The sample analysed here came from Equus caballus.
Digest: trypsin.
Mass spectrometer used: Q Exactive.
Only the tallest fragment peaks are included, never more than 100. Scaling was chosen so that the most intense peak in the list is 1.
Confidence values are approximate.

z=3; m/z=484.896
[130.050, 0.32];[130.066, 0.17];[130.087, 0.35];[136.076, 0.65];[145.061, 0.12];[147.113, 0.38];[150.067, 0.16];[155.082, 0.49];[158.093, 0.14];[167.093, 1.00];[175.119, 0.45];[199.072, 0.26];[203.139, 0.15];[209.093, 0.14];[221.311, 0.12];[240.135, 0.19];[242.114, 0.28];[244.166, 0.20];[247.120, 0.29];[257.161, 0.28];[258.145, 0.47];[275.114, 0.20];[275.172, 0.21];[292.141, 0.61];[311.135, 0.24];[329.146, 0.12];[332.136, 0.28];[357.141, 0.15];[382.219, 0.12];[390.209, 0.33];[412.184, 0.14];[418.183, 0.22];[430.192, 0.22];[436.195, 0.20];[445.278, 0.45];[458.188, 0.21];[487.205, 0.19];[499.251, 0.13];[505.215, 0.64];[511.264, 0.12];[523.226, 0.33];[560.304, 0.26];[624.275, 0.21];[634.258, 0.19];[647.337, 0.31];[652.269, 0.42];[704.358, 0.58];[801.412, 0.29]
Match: H(cam)PGSSEPGSDGLQK
How sure: 40%
Runners-up: (cam)-HPGSSEPGSDGLQK - 30%; something else - 30%
Same sequence; the site is what is uncertain.
Peak labels (first sequence):
  147.113 y_1
  275.172 y_2
  445.278 y_4
  560.304 y_5
  647.337 y_6
  704.358 y_7
  801.412 y_8
  292.141 b_2
  436.195 b_4
  523.226 b_5
  652.269 b_6
  130.087 y_1-NH3
  257.161 y_2-H2O
  258.145 y_2-NH3
  418.183 b_4-H2O
  505.215 b_5-H2O
  634.258 b_6-H2O
  167.093 a_1
  624.275 a_6
  145.061 int GS
  155.082 int PG
  242.114 int PGS
  329.146 int PGSS
  357.141 int PGSD
  458.188 int PGSSE